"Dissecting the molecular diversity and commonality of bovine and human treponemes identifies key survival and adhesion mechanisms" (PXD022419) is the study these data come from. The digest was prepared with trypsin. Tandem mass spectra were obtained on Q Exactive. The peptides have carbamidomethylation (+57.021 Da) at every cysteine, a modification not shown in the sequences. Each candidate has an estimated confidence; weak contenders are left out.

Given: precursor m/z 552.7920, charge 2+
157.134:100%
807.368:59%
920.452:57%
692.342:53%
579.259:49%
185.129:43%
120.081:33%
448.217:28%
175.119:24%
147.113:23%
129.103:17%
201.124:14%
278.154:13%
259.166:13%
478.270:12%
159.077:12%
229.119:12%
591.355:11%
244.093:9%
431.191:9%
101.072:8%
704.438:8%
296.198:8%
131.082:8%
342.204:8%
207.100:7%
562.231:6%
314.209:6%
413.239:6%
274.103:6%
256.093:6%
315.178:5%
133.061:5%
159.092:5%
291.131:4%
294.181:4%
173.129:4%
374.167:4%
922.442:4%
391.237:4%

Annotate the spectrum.
175.119 is y1 +R, 448.217 is y4 +GSE, 579.259 is y5 +M, 692.342 is y6 +I, 807.368 is y7 +D, 920.452 is y8 +L, 185.129 is b2 +AI, 413.239 is b4 +LD, 374.167 is y3-NH3, 431.191 is y4-NH3, 562.231 is y5-NH3, 157.134 is a2, 201.124 is LD-CO internal, 229.119 is LD internal, 342.204 is ILD internal

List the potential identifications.
1. AILDIMGSER: 99%
Likely interfering peptide: TGDQILSLMK (2+, m/z 553.30): 147.113 is y1, 159.077 is b2, 274.103 is b3, 278.154 is y2, 391.237 is y3, 478.270 is y4, 591.355 is y5, 704.438 is y6